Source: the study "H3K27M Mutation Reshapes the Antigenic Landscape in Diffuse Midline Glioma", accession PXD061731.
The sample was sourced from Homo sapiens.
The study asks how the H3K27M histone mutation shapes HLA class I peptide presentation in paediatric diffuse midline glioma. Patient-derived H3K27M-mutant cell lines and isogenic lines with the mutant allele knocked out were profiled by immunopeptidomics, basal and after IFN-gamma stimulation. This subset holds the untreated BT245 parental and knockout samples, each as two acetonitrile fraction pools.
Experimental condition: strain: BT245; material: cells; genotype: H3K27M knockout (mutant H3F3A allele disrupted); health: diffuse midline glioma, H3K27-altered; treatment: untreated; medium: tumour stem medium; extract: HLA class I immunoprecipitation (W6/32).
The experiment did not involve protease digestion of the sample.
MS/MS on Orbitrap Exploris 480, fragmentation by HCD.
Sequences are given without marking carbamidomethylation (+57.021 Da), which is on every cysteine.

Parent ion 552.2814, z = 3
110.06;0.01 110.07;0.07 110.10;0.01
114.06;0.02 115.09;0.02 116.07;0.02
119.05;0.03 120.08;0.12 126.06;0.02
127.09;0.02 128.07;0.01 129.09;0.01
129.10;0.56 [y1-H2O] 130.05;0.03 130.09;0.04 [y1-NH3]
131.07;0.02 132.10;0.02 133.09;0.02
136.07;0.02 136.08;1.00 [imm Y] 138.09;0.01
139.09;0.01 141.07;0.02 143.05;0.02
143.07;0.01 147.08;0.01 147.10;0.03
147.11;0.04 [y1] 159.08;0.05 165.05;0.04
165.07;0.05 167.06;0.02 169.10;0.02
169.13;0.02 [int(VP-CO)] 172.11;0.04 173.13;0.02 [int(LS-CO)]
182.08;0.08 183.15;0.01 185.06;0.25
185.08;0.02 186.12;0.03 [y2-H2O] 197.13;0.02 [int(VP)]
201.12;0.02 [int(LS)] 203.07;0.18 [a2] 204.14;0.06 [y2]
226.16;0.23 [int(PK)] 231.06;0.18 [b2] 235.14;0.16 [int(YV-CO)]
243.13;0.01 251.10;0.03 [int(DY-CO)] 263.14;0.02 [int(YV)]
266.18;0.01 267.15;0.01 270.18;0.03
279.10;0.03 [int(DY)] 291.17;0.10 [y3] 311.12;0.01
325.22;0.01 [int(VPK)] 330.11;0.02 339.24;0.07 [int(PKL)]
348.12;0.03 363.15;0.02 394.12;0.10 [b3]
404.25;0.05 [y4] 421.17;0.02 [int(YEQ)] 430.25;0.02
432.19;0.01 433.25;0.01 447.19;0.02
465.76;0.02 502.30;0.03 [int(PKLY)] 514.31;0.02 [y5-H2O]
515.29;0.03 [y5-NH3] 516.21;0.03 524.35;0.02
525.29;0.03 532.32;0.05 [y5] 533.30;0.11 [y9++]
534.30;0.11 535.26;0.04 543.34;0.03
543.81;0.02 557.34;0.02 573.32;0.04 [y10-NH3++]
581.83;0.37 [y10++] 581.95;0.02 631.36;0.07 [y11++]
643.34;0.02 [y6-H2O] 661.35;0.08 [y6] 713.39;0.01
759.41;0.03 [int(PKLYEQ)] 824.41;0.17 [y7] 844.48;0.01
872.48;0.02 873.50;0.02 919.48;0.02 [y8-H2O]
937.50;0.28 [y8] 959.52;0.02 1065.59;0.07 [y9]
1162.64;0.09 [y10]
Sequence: DDYVPKLYEQLSGK, 99%
Mods: none; Monoisotopic mass: 1653.8250 Da; Mass error: -1.6 ppm; Backbone bonds with an ion: 12 of 13; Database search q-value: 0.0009; Protein match: Phosphatidylethanolamine-binding protein 1 (PEBP1, P30086); Protein positions: 174-187